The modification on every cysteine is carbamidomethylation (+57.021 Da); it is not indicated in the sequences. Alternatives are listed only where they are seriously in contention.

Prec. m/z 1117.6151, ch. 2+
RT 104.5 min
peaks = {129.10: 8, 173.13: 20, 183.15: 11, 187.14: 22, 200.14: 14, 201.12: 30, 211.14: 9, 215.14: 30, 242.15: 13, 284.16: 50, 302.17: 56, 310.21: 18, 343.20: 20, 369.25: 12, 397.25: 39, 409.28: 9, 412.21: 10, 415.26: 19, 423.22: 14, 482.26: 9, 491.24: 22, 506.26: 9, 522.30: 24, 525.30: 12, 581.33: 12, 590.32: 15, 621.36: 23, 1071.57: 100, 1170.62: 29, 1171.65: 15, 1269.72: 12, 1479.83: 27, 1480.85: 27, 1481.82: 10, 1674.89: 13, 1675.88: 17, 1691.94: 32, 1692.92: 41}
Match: SLTLQPDPIVVPGDVIVSAEGK (0.90)
PTMs: none
Theoretical neutral mass: 2233.2206 Da
Matched intensity: 76%
Bond coverage: 10 of 21
Fragment annotation: 491.24 y5; 590.32 y6; 1071.57 y11; 1170.62 y12; 1269.72 y13; 1479.83 y15; 1691.94 y17; 201.12 b2; 302.17 b3; 415.26 b4; 129.10 y1-H2O; 1674.89 y17-NH3; 284.16 b3-H2O; 397.25 b4-H2O; 525.30 b5-H2O; 173.13 a2; 183.15 internal PI-CO; 187.14 internal LT-CO; 211.14 internal PI; 215.14 internal LT; 242.15 internal LQ; 310.21 internal PIV; 343.20 internal TLQ; 409.28 internal PIVV; 423.22 internal PDPI; 1675.88 y17-NH3 isotope

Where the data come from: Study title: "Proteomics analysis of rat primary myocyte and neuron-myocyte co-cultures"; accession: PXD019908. Taxon: Rattus norvegicus. The protease used was trypsin. MS instrument: Q Exactive.